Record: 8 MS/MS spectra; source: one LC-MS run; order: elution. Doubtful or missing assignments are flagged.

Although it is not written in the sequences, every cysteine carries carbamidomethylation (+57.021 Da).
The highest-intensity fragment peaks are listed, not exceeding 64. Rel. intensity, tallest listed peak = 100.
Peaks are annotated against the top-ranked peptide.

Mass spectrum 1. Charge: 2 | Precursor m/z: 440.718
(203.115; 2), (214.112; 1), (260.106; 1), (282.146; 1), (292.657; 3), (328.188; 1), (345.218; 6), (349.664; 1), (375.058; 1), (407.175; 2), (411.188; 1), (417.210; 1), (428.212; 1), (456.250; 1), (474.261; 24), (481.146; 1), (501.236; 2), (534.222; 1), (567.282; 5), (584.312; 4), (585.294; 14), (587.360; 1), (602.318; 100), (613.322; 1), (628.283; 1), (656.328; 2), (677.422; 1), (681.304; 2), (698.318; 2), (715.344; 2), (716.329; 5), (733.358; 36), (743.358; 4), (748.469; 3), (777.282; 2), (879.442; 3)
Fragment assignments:
474.261 → y4
602.318 → y5
733.358 → y6
407.175 → b3
585.294 → y5-NH3
716.329 → b6-H2O
260.106 → int MQ
Peptide: FMQNNVK
Reliability: fairly high
Formula: C38H61N11O11S | Share of listed intensity explained: 76% | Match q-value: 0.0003 | Organism: Periconia digitata

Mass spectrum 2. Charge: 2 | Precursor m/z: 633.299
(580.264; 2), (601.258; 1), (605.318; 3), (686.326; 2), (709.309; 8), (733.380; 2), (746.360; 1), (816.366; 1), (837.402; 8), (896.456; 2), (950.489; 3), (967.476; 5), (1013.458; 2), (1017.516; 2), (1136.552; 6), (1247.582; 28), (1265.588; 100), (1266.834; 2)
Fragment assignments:
580.264 → y4
709.309 → y5
837.402 → y6
950.489 → y7
1136.552 → y9
686.326 → b6
1265.588 → precursor
Peptide: EGELKEEFER
Reliability: high
Formula: C54H84N14O21 | Share of listed intensity explained: 73% | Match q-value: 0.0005 | Organism: Periconia digitata

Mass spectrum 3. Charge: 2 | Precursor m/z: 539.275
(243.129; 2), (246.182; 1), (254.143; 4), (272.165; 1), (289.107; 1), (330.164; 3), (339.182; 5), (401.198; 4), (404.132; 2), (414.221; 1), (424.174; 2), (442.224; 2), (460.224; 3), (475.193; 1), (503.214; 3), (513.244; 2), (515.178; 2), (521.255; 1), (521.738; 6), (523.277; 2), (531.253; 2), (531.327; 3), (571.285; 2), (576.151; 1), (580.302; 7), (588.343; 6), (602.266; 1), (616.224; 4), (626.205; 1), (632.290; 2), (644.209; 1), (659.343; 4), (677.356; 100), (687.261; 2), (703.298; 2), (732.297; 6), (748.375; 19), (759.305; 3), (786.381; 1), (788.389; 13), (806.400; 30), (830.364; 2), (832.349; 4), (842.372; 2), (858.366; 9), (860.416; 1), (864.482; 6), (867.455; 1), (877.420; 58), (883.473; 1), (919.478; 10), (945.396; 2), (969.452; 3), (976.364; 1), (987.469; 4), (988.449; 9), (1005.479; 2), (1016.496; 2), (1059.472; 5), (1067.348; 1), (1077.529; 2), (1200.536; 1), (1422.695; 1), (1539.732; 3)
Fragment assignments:
677.356 → y6
339.182 → y6 2+
806.400 → y7
272.165 → b3
860.416 → b8
531.253 → y5-H2O
659.343 → y6-H2O
788.389 → y7-H2O
Peptide: SLAEKESDAK
Reliability: medium

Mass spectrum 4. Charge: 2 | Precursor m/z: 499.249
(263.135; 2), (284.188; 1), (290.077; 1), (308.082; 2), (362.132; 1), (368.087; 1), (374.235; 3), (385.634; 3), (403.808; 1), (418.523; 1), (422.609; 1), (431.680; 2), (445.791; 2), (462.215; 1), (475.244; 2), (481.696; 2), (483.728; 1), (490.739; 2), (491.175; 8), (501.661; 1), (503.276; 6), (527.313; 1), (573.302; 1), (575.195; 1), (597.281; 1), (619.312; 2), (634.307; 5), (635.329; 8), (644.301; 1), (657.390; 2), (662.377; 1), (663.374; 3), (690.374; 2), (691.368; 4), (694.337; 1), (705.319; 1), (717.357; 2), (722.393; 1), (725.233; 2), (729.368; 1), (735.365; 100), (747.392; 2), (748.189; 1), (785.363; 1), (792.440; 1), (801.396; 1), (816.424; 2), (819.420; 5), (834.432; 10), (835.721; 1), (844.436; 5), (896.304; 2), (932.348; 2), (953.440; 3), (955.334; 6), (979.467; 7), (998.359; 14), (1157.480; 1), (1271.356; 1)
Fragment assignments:
374.235 → y4
503.276 → y5
634.307 → y6
735.365 → y7
834.432 → y8
263.135 → b2
717.357 → y7-H2O
816.424 → y8-H2O
490.739 → precursor-NH3 2+
362.132 → int TME
Peptide: YVTMELGGK
Reliability: high
Formula: C44H72N10O14S | Share of listed intensity explained: 53% | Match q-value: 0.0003 | Organism: Periconia digitata

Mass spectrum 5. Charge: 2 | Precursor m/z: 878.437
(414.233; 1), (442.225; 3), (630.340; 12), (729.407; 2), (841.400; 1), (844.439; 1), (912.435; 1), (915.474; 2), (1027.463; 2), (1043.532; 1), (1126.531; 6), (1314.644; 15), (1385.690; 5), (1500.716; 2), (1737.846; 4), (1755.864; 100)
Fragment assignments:
630.340 → y6
729.407 → y7
844.439 → y8
915.474 → y9
1043.532 → y10
1314.644 → y13
1385.690 → y14
1500.716 → y15
442.225 → b5
841.400 → b9
912.435 → b10
1027.463 → b11
1126.531 → b12
414.233 → a5
1755.864 → precursor
Peptide: VGVDAPSSQADVPGTVEK
Reliability: fairly high
Formula: C74H122N20O29 | Share of listed intensity explained: 97% | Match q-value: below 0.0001 | Organism: Periconia digitata

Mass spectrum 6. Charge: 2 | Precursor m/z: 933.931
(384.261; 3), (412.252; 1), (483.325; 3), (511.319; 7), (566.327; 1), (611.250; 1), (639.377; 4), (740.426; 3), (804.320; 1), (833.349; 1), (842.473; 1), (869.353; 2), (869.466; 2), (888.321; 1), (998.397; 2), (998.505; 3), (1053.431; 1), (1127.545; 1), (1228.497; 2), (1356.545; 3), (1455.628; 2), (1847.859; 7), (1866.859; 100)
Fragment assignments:
869.353 → y7
998.397 → y8
1228.497 → y10
1356.545 → y11
412.252 → b4
511.319 → b5
639.377 → b6
740.426 → b7
869.466 → b8
998.505 → b9
1127.545 → b10
483.325 → a5
1866.859 → precursor
Peptide: LGQIVQTEEEEDYSAR
Reliability: fairly high
Formula: C78H123N21O32 | Share of listed intensity explained: 86% | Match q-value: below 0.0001 | Organism: Periconia digitata

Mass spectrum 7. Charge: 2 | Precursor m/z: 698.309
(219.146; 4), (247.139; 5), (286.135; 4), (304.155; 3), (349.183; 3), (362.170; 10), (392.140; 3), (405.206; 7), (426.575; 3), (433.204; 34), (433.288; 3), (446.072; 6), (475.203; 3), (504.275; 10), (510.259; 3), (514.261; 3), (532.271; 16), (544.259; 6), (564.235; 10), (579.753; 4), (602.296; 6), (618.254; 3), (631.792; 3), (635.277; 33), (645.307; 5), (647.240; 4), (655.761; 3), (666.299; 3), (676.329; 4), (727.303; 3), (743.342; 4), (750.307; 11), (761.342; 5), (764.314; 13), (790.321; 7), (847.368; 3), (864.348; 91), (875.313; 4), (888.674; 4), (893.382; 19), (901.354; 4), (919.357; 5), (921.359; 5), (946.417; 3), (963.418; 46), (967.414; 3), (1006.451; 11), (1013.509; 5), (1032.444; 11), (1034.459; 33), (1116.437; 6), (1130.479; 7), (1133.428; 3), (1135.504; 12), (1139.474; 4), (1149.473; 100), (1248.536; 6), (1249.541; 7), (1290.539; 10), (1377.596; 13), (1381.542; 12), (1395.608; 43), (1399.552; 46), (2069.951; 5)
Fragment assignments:
304.155 → y2
564.235 → y4
635.277 → y5
750.307 → y6
864.348 → y7
1034.459 → y9
1149.473 → y10
1248.536 → y11
247.139 → b2
362.170 → b3
433.204 → b4
532.271 → b5
761.342 → b7
963.418 → b9
618.254 → y5-NH3
514.261 → b5-H2O
743.342 → b7-H2O
219.146 → a2
504.275 → a5
1395.608 → precursor
1249.541 → y11 isotope
Peptide: FVDAVNDAMEER
Reliability: high
Formula: C58H90N16O22S | Share of listed intensity explained: 62% | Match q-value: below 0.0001 | Organism: Periconia digitata

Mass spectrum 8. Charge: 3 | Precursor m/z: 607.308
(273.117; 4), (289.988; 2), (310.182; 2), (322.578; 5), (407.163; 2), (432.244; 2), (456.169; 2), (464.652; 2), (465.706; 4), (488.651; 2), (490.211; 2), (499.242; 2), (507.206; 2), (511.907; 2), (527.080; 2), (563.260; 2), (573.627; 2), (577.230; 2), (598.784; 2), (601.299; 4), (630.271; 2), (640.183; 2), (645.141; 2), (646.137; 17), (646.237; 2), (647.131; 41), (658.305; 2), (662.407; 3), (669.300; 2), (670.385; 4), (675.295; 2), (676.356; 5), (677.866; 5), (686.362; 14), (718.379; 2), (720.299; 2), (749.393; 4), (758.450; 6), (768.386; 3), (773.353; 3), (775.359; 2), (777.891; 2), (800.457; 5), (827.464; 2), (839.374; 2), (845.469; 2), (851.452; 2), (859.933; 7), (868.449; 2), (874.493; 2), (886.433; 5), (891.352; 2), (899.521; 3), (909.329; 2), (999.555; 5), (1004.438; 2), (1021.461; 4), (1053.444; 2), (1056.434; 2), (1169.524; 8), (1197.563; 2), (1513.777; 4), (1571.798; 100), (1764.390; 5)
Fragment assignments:
686.362 → y6
999.555 → y9
676.356 → y12 2+
1571.798 → y14
859.933 → y15 2+
573.627 → y15 3+
1021.461 → b9
777.891 → y14-NH3 2+
1004.438 → b9-NH3
601.299 → precursor-H2O 3+
Peptide: TFGYTNHTVLPEALEK
Reliability: fairly high
Formula: C83H126N20O26 | Share of listed intensity explained: 42% | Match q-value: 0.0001 | Organism: Periconia digitata

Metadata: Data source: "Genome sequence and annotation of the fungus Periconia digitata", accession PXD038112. In terms of species, the sample is from Periconia digitata. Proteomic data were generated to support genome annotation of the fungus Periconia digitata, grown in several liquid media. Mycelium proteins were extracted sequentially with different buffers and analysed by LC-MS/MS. Recorded for this sample: strain: Y3 (CNCM I-4278); material: mycelium. Protease for the digest: trypsin. These spectra were measured on timsTOF Pro.